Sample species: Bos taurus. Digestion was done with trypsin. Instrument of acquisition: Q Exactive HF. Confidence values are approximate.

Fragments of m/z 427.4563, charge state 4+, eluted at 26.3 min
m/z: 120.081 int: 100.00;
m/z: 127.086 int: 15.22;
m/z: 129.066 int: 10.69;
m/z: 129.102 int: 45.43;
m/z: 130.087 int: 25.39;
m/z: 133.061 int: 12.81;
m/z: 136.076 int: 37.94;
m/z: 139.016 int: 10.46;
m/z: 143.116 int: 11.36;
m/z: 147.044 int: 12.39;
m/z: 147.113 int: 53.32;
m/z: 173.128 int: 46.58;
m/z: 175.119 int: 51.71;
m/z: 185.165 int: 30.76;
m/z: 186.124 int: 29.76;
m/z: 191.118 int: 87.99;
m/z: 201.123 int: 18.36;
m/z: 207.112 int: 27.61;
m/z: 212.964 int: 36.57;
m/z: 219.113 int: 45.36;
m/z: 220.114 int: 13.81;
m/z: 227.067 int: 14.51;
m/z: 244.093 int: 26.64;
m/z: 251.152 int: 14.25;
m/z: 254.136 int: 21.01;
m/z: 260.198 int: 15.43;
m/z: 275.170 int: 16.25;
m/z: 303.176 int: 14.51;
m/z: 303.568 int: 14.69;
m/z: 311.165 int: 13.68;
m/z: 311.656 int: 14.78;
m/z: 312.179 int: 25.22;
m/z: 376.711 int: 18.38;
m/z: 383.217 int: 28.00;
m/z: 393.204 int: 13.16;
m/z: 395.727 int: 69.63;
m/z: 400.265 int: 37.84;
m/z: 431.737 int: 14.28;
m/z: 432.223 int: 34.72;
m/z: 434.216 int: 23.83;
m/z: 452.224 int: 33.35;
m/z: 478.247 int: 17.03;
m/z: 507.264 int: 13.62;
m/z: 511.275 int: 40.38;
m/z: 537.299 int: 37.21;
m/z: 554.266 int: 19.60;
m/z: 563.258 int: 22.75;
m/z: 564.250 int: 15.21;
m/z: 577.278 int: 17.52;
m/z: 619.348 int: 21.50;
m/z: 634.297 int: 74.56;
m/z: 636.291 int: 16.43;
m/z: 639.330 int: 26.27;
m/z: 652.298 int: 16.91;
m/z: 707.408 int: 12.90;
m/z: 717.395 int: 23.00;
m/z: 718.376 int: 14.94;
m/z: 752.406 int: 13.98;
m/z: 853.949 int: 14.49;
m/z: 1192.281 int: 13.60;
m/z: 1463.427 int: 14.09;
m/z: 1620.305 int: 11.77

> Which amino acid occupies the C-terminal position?
Arginine (R)

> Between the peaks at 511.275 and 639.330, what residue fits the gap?
Observed difference: 128.055. Matching residue: glutamine (Q). Residue mass: 128.059.

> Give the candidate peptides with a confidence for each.
VHGTGMEDQLQQAHR
Probability correct: 99%

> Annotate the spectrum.
- y1, 175.119
- y4, 511.275
- y7-NH3^2+, 432.223
- b5, 452.224
- y3, 383.217
- y5, 639.330
- y2, 312.179
- b5-H2O, 434.216
- y9-NH3^2+, 554.266
- y6^2+, 376.711
- y5-NH3^2+, 311.656
- y6, 752.406

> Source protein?
FYVE and coiled-coil domain autophagy adaptor 1 (FYCO1, A0AAA9SH98), residues 604 to 618.

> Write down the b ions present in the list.
b5.

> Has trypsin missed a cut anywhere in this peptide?
It has none.

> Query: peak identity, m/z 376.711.
m/z 376.711 is assigned as y6^2+, that is, the last 6 residues (LQQAHR), charge 2+.